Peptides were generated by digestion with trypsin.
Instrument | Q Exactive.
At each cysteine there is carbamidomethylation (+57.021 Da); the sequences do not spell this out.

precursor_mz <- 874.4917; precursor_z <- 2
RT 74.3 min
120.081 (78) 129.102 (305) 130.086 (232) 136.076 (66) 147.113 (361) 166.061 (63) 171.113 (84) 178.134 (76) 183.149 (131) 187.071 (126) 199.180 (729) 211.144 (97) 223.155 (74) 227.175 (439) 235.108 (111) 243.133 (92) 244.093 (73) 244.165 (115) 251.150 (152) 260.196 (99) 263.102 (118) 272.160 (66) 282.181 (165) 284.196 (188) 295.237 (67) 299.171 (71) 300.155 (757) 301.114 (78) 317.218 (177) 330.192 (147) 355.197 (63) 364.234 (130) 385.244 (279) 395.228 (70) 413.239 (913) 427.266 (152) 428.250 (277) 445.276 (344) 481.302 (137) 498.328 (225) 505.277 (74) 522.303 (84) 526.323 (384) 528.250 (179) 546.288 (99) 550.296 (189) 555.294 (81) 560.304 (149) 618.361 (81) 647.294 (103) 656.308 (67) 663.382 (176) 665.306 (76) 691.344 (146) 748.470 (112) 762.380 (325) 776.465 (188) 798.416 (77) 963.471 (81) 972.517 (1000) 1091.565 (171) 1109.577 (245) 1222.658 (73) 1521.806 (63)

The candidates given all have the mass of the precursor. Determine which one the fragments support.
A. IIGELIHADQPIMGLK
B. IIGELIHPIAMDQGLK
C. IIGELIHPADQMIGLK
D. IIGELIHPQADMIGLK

The peptide is IIGELIHPIAMDQGLK (B). b and y ions matched to peaks: 13 for A, 17 for B, 13 for C and 13 for D.

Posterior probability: 0.99
Peaks accounted for:
* 147.113 = y1
* 260.196 = y2
* 317.218 = y3
* 445.276 = y4
* 560.304 = y5
* 691.344 = y6
* 762.380 = y7
* 972.517 = y9
* 1109.577 = y10
* 555.294 = y10^2+
* 1222.658 = y11
* 1521.806 = y14
* 227.175 = b2
* 284.196 = b3
* 413.239 = b4
* 526.323 = b5
* 776.465 = b7
* 129.102 = y1-H2O
* 130.086 = y1-NH3
* 427.266 = y4-H2O
* 428.250 = y4-NH3
* 1091.565 = y10-H2O
* 546.288 = y10-H2O^2+
* 395.228 = b4-H2O
* 199.180 = a2
* 385.244 = a4
* 498.328 = a5
* 748.470 = a7
* 171.113 = internal IG
* 183.149 = internal PI-CO
* 187.071 = internal GE
* 211.144 = internal PI
* 223.155 = internal IH-CO
* 243.133 = internal EL
* 244.093 = internal DQ
* 251.150 = internal IH
* 282.181 = internal PIA
* 299.171 = internal QGL
* 300.155 = internal IGE
* 301.114 = internal DQG
* 364.234 = internal LIH
* 528.250 = internal PIAMD
* 656.308 = internal PIAMDQ